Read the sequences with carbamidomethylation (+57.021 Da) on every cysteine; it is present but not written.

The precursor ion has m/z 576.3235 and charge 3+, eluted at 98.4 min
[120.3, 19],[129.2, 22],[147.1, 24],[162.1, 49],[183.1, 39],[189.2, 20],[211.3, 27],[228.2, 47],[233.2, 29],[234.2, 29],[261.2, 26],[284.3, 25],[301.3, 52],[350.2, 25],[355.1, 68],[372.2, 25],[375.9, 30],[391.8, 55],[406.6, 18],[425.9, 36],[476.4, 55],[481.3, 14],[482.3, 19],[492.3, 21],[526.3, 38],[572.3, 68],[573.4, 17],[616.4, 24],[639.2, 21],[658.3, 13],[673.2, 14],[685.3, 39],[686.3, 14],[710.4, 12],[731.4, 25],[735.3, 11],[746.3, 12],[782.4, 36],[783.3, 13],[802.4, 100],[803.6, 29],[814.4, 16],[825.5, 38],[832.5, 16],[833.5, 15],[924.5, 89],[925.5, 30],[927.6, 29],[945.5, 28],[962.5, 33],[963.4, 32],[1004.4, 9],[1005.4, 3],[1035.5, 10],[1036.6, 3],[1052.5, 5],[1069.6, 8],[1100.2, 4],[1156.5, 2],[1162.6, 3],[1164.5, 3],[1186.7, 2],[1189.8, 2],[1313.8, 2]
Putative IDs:
1. LFIFHSSLPIAEAPGK, 0.99
Modifications: none | Formula: C83H127N19O21 | Monoisotopic mass: 1725.9454 Da | Precursor mass error: +1.9 ppm | Matched intensity: 28% | Backbone bonds with an ion: 8 of 15 | Protein's organism: Danio rerio | Observed mass: 1725.949 Da
Ion assignments:
[120.3, 19] <unassigned>,[129.2, 22] <unassigned>,[147.1, 24] <y1>,[162.1, 49] <unassigned>,[183.1, 39] <unassigned>,[189.2, 20] <unassigned>,[211.3, 27] <unassigned>,[228.2, 47] <unassigned>,[233.2, 29] <unassigned>,[234.2, 29] <unassigned>,[261.2, 26] <b2 or b4^2>,[284.3, 25] <unassigned>,[301.3, 52] <y3>,[350.2, 25] <unassigned>,[355.1, 68] <unassigned>,[372.2, 25] <y4>,[375.9, 30] <unassigned>,[391.8, 55] <y8^2>,[406.6, 18] <unassigned>,[425.9, 36] <unassigned>,[476.4, 55] <unassigned>,[481.3, 14] <unassigned>,[482.3, 19] <unassigned>,[492.3, 21] <unassigned>,[526.3, 38] <unassigned>,[572.3, 68] <y6>,[573.4, 17] <y6 13C>,[616.4, 24] <unassigned>,[639.2, 21] <unassigned>,[658.3, 13] <b5>,[673.2, 14] <unassigned>,[685.3, 39] <y7>,[686.3, 14] <y7 13C>,[710.4, 12] <unassigned>,[731.4, 25] <unassigned>,[735.3, 11] <unassigned>,[746.3, 12] <unassigned>,[782.4, 36] <y8>,[783.3, 13] <y8 13C>,[802.4, 100] <unassigned>,[803.6, 29] <unassigned>,[814.4, 16] <b7-H2O>,[825.5, 38] <unassigned>,[832.5, 16] <b7>,[833.5, 15] <unassigned>,[924.5, 89] <unassigned>,[925.5, 30] <unassigned>,[927.6, 29] <unassigned>,[945.5, 28] <b8>,[962.5, 33] <unassigned>,[963.4, 32] <unassigned>,[1004.4, 9] <unassigned>,[1005.4, 3] <unassigned>,[1035.5, 10] <unassigned>,[1036.6, 3] <unassigned>,[1052.5, 5] <y11-NH3>,[1069.6, 8] <y11>,[1100.2, 4] <unassigned>,[1156.5, 2] <unassigned>,[1162.6, 3] <unassigned>,[1164.5, 3] <unassigned>,[1186.7, 2] <unassigned>,[1189.8, 2] <unassigned>,[1313.8, 2] <unassigned>

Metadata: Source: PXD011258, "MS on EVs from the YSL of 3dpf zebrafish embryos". Species: Danio rerio. Embryos dissociated with collagenase I; exosomes isolated from supernatant by ultracentrifugation; GFP-trap enrichment; nanoLC C18 100 min gradient on Orbitrap Fusion, HCD with ion trap MS2. Sample conditions: material: extracellular vesicles. Digestion enzyme: trypsin. Fragment spectra were generated by HCD and measured on LTQ Orbitrap. MS2 resolution: low (0.5 m/z tolerance).